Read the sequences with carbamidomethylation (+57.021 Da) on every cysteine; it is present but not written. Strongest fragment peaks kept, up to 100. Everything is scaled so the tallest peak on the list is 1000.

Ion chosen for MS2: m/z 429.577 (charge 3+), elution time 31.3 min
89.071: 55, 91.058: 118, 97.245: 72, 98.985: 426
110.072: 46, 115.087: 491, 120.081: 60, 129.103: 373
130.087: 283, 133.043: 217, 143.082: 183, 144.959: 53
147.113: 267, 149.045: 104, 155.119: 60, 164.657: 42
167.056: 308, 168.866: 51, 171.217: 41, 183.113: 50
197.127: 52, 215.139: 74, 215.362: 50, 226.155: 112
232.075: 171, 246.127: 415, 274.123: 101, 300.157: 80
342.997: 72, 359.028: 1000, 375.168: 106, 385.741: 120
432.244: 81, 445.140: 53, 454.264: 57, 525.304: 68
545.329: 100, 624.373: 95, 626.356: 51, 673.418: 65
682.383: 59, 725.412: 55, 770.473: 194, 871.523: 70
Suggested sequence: AACLTPKLDAVK (confidence 0.99)
Mods: only the fixed ones | Monoisotopic mass: 1285.7064 Da | Explained intensity: 43% | Bond coverage: 7 of 11 | From protein: Albumin (Alb, P02770) | Measured neutral mass: 1285.709 Da | Order taken from the database: C3-L4, D9-V11
Labelled peaks:
- a2, 115.087
- y1-H2O, 129.103
- y1-NH3, 130.087
- y1, 147.113
- imm C(cam), 133.043
- y7, 770.473
- b2, 143.082
- y7++, 385.741
- int(CLT), 375.168
- y5, 545.329
- int(PKLDAV), 624.373
- y4, 432.244
- int(LDA), 300.157
- y8, 871.523
- int(PKLDA), 525.304
- y6, 673.418
- int(PKLD), 454.264

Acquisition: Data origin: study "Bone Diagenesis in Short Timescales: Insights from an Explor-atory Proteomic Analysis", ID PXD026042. Sample source (organism): Rattus rattus. Sample conditions: material: limb bone; extract: acid-insoluble guanidine hydrochloride extract. The peptides come from proteins digested with trypsin. The spectra were recorded on Q Exactive HF.